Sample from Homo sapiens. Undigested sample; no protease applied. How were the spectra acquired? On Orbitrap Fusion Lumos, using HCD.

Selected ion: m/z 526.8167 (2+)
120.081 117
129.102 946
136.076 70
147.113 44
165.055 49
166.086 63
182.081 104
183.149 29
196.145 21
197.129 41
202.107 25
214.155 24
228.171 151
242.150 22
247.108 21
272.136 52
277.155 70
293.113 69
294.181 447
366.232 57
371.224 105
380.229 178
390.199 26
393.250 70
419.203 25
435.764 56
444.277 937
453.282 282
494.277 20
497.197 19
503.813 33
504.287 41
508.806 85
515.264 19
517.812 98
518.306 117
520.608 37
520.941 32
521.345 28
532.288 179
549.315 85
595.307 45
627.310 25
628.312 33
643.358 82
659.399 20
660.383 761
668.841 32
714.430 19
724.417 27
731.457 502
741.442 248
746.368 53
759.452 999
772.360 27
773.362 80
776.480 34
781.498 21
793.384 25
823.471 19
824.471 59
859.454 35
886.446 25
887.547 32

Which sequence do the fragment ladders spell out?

The precursor m/z of 526.8167 at charge 2+ translates to a neutral mass of 1051.619 Da.

y series from the C-terminal end, starting value H2O + H+ (19.018):
y1 166.086: +147.068 = F
y2 294.181: +128.095 = K
y3 393.250: +99.069 = V
y4 521.345: +128.095 = K
y6 781.498: +260.153 = maybe F + L/I; order not shown
Intact peptide (MH+) less the final y ion: 271.13 = maybe D + R; order not shown

The b-ion series, read from the N-terminus, with a start of 1.007 (one proton):
b2 272.136: +271.129 = maybe D + R; order not shown
b3 419.203: +147.067 = F
b4 532.288: +113.085 = L/I
b5 660.383: +128.095 = K
b6 759.452: +99.069 = V
b7 887.547: +128.095 = K
Difference between MH+ less water and the last b ion: 147.07 = F

These steps get as far as [271.129 Da]FLKVKF, leaving the gaps open. L stands for leucine or isoleucine, which have the same mass.

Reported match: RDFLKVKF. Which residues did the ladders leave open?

- RD: calculated 271.128, observed 271.129
Calculated mass 1051.618 Da; observed 1051.619 Da.

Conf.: 99%
Explained peaks: 166.086: y1, 294.181: y2, 393.250: y3, 521.345: y4, 781.498: y6, 272.136: b2, 419.203: b3, 532.288: b4, 660.383: b5, 759.452: b6, 380.229: b6(2+), 887.547: b7, 444.277: b7(2+), 277.155: y2-17, 515.264: b4-17, 643.358: b5-17, 741.442: b6-18, 371.224: b6-18(2+), 435.764: b7-17(2+), 731.457: a6, 517.812: precursor-18(2+), 518.306: precursor-17(2+), 228.171: internal KV, 120.081: imm. F